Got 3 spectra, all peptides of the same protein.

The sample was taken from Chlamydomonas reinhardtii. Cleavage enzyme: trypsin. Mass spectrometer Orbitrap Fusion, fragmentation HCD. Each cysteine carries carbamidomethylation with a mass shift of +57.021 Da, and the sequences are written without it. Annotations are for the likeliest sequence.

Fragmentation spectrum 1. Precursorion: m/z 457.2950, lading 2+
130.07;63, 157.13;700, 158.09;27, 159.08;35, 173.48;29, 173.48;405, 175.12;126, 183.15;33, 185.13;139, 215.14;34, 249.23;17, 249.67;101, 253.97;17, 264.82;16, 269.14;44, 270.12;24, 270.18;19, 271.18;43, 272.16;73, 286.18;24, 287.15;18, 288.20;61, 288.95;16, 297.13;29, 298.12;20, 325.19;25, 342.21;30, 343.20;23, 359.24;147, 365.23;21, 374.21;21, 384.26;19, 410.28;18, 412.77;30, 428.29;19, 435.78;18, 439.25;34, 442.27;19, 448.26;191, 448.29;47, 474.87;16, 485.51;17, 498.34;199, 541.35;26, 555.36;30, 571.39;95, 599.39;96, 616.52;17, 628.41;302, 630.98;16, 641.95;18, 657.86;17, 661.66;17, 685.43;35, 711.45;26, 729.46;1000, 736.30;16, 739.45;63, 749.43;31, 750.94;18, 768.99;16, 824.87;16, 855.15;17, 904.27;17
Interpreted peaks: 729.46: y7 | 157.13: a2 | 628.41: y6 | 359.24: y3 | 185.13: b2 | 175.12: y1 | 571.39: y5 | 272.16: internal ITG | 288.20: y2 | 448.29: precursor-H2O^2 | 271.18: y2-NH3 | 159.08: internal TG | 215.14: internal IT | 412.77: y8-H2O^2 | 342.21: y3-NH3 | 158.09: y1-NH3 | 711.45: y7-H2O | 325.19: b4-H2O | 286.18: b3 | 343.20: b4 | 365.23: y7^2 | 270.18: internal GLV
Suggested sequence: AITGLVALR (0.99)

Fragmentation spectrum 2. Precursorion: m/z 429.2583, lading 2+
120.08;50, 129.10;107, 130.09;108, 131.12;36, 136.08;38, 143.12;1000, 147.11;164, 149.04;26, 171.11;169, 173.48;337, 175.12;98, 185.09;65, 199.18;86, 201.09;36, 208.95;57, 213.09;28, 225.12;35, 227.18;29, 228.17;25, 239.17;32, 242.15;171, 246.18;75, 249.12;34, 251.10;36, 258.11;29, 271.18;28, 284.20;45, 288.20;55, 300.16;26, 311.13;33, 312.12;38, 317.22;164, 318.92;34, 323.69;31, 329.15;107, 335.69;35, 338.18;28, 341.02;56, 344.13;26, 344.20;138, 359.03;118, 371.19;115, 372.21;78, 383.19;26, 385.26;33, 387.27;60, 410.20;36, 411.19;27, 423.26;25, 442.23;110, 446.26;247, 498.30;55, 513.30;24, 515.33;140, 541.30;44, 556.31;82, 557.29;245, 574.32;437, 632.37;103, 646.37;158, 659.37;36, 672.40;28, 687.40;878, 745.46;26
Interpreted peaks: 143.12: a2 | 687.40: y6 | 574.32: y5 | 446.26: y4 | 557.29: y5-NH3 | 242.15: internal LQ | 171.11: b2 | 147.11: y1 | 317.22: y3 | 344.20: y6^2 | 371.19: internal LQE | 442.23: internal LQEA | 130.09: y1-NH3 | 129.10: y1-H2O | 329.15: internal QEA | 199.18: internal LL-CO | 556.31: y5-H2O | 246.18: y2 | 284.20: b3 | 541.30: b5 | 201.09: internal EA | 335.69: y6-NH3^2 | 311.13: internal QEA-H2O | 227.18: internal LL | 258.11: internal QE | 300.16: internal EAV | 228.17: y2-H2O | 513.30: a5
Suggested sequence: GLLQEAVK (0.99)

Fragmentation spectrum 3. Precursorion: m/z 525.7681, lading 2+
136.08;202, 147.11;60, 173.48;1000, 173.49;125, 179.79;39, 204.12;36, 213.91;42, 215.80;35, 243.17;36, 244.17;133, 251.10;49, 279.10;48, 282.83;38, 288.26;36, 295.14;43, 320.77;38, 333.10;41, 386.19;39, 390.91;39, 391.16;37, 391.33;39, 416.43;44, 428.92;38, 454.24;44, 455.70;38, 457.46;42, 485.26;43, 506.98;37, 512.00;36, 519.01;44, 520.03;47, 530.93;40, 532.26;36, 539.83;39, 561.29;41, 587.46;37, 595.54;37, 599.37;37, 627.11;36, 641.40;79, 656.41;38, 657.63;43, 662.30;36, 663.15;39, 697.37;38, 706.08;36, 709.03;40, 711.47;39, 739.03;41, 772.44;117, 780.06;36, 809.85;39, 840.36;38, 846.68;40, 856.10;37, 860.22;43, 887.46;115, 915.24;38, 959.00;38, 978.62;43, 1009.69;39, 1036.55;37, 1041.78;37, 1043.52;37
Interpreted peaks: 136.08: immonium Y | 244.17: y2 | 772.44: y7 | 887.46: y8 | 641.40: y6 | 147.11: y1 | 251.10: a2 | 279.10: b2
Suggested sequence: YDMGNLLPK (0.99)

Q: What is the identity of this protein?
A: Alpha-amylase (CHLRE_08g385500v5, A0A2K3DID5).

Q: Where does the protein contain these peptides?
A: GLLQEAVK (245-252), AITGLVALR (331-339), YDMGNLLPK (376-384).

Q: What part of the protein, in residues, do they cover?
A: The coverage comes to 26 of 405 residues, or 6%.